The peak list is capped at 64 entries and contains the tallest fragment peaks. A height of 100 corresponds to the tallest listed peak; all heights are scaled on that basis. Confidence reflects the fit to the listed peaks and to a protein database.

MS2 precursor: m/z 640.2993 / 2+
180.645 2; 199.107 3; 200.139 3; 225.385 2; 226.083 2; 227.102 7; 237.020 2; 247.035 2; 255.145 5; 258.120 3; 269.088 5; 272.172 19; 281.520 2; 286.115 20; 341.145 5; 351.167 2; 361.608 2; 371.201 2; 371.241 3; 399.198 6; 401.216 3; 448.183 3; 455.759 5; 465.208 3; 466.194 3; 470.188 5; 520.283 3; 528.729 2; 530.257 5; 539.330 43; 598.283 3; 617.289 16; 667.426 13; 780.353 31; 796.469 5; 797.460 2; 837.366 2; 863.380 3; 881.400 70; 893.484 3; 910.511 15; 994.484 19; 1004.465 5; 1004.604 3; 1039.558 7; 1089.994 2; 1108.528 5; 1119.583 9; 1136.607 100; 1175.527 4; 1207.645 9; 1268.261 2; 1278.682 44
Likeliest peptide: NGNITYSEEPR (99%)
Modifications: none; Molecular formula: C53H82N16O21; Intensity explained: 38%; Protein match: Fatty acid synthase subunit alpha (FAS2, P19097); Organism: Saccharomyces cerevisiae; Order not fixed by the main ion series: N1-G2, P10-R11
Interpreted peaks:
mz,ion
272.172,y2
401.216,y3
530.257,y4
617.289,y5
780.353,y6
881.400,y7
994.484,y8
1108.528,y9
286.115,b3
399.198,b4
255.145,y2-NH3
269.088,b3-NH3
258.120,a3
371.201,a4

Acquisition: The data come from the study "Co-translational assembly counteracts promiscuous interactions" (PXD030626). Sample from Saccharomyces cerevisiae. Sample conditions: material: affinity pull-down eluate. Digest: trypsin. For these measurements the instrument was Orbitrap Fusion Lumos. Multiply charged fragments may be listed at their singly charged m/z, since the data were charge-deconvoluted.